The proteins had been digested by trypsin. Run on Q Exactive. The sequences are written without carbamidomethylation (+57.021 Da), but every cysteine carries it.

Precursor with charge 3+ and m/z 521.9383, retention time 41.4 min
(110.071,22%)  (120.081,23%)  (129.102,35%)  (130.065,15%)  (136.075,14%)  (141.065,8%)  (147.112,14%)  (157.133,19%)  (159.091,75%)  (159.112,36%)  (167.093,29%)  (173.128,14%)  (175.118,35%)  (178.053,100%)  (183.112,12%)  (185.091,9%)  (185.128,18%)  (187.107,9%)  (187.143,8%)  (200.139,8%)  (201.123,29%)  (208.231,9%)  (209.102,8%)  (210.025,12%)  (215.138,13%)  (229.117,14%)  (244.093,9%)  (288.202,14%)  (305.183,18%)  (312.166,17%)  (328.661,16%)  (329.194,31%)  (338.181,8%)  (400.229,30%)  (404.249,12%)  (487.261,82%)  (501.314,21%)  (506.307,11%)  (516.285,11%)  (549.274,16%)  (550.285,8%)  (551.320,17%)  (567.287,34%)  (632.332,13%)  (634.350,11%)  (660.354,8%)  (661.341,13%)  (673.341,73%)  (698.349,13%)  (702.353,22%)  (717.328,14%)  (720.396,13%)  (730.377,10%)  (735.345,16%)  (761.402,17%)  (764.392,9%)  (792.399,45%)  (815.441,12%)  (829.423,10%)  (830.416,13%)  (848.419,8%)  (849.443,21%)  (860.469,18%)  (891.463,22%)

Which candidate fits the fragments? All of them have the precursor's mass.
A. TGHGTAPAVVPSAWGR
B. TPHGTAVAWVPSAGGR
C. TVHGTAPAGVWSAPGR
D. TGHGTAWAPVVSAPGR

The peptide is TVHGTAPAGVWSAPGR (C).

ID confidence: almost certain
Explained peaks: 110.071 is imm. H, 159.091 is imm. W, 173.128 is a2, 175.118 is y1, 183.112 is b2-H2O, 201.123 is b2, 312.166 is y3-NH3, 328.661 is y6-NH3²⁺, 329.194 is y3, 338.181 is b3, 400.229 is y4, 487.261 is y5, 549.274 is b6-H2O, 567.287 is b6, 673.341 is y6, 792.399 is b9, 829.423 is y8, 891.463 is b10